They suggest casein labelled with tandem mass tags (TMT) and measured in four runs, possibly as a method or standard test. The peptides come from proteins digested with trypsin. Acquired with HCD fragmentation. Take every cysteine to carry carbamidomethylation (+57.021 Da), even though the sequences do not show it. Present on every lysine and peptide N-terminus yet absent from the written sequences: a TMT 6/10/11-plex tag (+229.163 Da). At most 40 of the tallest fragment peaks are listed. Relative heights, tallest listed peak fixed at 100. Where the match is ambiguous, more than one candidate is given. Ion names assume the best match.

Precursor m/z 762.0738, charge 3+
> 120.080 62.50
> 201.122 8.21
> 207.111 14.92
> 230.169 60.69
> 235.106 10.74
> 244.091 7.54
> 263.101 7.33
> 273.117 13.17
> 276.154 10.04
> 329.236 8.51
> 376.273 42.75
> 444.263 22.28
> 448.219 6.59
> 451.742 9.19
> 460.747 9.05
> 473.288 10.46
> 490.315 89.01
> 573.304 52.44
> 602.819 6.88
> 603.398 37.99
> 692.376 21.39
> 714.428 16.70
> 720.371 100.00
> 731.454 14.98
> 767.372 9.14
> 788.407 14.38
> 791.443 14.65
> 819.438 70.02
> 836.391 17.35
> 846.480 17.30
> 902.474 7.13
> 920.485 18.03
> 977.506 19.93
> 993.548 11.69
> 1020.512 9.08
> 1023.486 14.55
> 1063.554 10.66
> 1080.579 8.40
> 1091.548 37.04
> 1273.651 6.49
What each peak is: {"376.273": "y1+ +K", "490.315": "y2+ +N", "603.398": "y3+ +I", "731.454": "y4+ +Q", "846.480": "y5+ +D", "993.548": "y6+ +F", "1080.579": "y7+ +S", "329.236": "b1+ +V", "444.263": "b2+ +D", "573.304": "b3+ +E", "720.371": "b4+ +F", "819.438": "b5+ +V", "920.485": "b6+ +T", "977.506": "b7+ +G", "1091.548": "b8+ +N", "473.288": "y2-NH3+", "714.428": "y4-NH3+", "1063.554": "y7-NH3+", "902.474": "b6-H2O+", "1273.651": "b10-H2O+", "692.376": "a4+", "791.443": "a5+", "201.122": "internal-VT", "207.111": "internal-SF-CO", "235.106": "internal-SF", "244.091": "internal-DQ", "263.101": "internal-FD", "273.117": "internal-TGN", "120.080": "Imm-F", "230.169": "cleaved tag"}
Matches:
#1 VDEFVTGNLSFDQINK, 0.99
PTMs: only the fixed ones; Elemental formula: C97[13C]8H164N22[15N]2O32; Monoisotopic mass: 2283.2153 Da; Explained intensity: 89%; Observed mass: 2283.200 Da; Order not fixed by the main ion series: none